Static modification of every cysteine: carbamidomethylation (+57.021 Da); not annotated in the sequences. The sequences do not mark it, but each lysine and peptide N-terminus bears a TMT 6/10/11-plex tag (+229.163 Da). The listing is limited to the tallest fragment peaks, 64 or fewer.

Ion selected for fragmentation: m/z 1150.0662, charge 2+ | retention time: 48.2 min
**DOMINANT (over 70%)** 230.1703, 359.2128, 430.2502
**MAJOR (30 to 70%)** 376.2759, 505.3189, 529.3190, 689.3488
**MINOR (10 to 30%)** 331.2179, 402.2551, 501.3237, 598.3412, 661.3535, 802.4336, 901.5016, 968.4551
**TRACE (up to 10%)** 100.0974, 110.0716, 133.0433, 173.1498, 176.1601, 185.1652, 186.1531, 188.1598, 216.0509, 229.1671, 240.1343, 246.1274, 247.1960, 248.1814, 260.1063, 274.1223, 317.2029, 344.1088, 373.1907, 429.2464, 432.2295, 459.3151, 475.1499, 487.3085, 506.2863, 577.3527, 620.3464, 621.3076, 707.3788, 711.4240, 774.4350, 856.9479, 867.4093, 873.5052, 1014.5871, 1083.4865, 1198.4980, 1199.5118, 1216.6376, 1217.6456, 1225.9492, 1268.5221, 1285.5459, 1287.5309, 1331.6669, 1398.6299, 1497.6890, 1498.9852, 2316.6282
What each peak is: 230.1703 whole tag; 430.2502 b2+; 359.2128 b1+; 689.3488 b4+; 505.3189 y2+; 529.3190 b3+; 376.2759 y1+; 331.2179 a1+; 901.5016 b6+; 802.4336 b5+; 402.2551 a2+; 968.4551 y6+; 501.3237 a3+; 661.3535 a4+; 487.3085 y2-H2O+; 1285.5459 y9+; 774.4350 a5+; 1014.5871 b7+; 1398.6299 y10+; 707.3788 y4+; 1083.4865 y7+; 246.1274 internal CI-CO; 620.3464 y3+; 1497.6890 y11+; 274.1223 internal CI; 133.0433 imm C(cam); 1331.6669 b10+; 873.5052 a6+; 867.4093 y5+; 373.1907 internal VCI; 260.1063 internal VC; 1217.6456 b9+ isotope; 1268.5221 y9-NH3+; 1216.6376 b9+
Hits:
1. EAVCIVLSDDTCSDEK (secure)
PTMs: only the fixed ones | Explained intensity: 86% | Backbone bonds with an ion: 14 of 15 | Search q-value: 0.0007 | Species: Mus musculus | Observed mass: 2298.118 Da | Order not shown by the fragments: S8-D9

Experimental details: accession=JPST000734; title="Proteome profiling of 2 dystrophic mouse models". Organism: Mus musculus. Sample details: strain: C57BL/6 background; material: tibialis anterior muscle; health: mixed: healthy and Duchenne muscular dystrophy models; time: 80 weeks of age; multiplexed genotypes: wild type, mdx, mdx52 (3 mice each); fraction: IEF fraction 07. Peptides were produced with trypsin as the protease. Mass spectrometer: Q Exactive. Fragmentation method: HCD.